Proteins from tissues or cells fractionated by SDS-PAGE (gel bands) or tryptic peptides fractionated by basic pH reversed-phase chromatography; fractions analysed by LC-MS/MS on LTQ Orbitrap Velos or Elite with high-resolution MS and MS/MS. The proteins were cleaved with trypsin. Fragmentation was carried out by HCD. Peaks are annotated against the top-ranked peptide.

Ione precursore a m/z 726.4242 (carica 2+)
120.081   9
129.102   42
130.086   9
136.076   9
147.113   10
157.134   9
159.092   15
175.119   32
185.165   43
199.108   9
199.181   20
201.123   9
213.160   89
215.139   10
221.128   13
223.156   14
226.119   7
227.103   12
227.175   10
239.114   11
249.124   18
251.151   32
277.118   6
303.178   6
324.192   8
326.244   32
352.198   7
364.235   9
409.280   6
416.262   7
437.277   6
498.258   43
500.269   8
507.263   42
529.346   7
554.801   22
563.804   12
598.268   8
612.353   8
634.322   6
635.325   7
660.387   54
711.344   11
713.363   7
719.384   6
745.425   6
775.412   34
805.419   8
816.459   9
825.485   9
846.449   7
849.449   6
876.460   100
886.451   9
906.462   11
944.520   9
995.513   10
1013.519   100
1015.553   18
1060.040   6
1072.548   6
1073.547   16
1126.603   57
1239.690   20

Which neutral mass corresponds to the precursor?
Result 1450.834 Da; calc: (m/z − 1.00728) × 2.

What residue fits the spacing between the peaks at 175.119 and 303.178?
Observed difference: 128.059. Matching residue: glutamine (Q). Residue mass: 128.059.

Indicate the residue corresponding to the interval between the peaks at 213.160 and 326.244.
The separation is 113.084, consistent with leucine or isoleucine (L/I) at residue mass 113.084.

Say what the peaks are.
mz,ion
876.460,y7
1013.519,y8
213.160,b2
1126.603,y9
660.387,y5
185.165,a2
498.258,y8-H2O 2+
507.263,y8 2+
775.412,y6
326.244,b3
175.119,y1
251.151,LH internal
554.801,y9-H2O 2+
1239.690,y10
199.181,LI-CO internal
223.156,LH-CO internal
563.804,y9 2+
239.114,HT internal
995.513,y8-H2O
227.175,LI internal
364.235,ILH internal
529.346,y4
416.262,y3
352.198,LHT internal
303.178,y2

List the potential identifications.
VLILHTDMLLQR 99%

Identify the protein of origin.
Testis-expressed protein 11 (TEX11, Q8IYF3), residues 374 to 385.

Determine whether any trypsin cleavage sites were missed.
Count: 0.